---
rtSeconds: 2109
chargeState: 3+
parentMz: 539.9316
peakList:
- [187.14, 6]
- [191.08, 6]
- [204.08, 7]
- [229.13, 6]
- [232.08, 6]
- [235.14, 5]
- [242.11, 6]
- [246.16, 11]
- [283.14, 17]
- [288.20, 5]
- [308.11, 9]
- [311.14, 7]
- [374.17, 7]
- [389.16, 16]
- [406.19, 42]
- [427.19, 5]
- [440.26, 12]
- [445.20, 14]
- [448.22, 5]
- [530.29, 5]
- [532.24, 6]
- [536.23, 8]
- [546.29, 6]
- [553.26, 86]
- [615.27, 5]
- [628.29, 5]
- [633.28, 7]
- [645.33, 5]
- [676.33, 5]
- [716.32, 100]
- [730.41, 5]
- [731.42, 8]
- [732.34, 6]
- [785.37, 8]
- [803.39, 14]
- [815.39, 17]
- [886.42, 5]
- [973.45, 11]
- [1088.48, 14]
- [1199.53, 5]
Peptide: SLISEDSAVYFC[Carbamidomethyl]AR
Est. probability: 90%
Runners-up: none in contention
Cleavages seen: 8 of 13 | Specificity: one end was not made by the enzyme | Residues whose order the peaks leave open: S1-E5, A13-R14
Ions assigned:
C[Carbamidomethyl]A-CO internal 204.08
y2-NH3 229.13
C[Carbamidomethyl]A internal 232.08
y2 246.16
YF-CO internal 283.14
FC[Carbamidomethyl] internal 308.11
YF internal 311.14
y3-NH3 389.16
y3 406.19
y4-NH3 536.23
y4 553.26
y5 716.32
b7 732.34
b8-H2O 785.37
y6 815.39
y7 886.42
y8 973.45
y9 1088.48

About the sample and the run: Enzyme: trypsin. The spectra come from Q Exactive, and fragmentation was by HCD.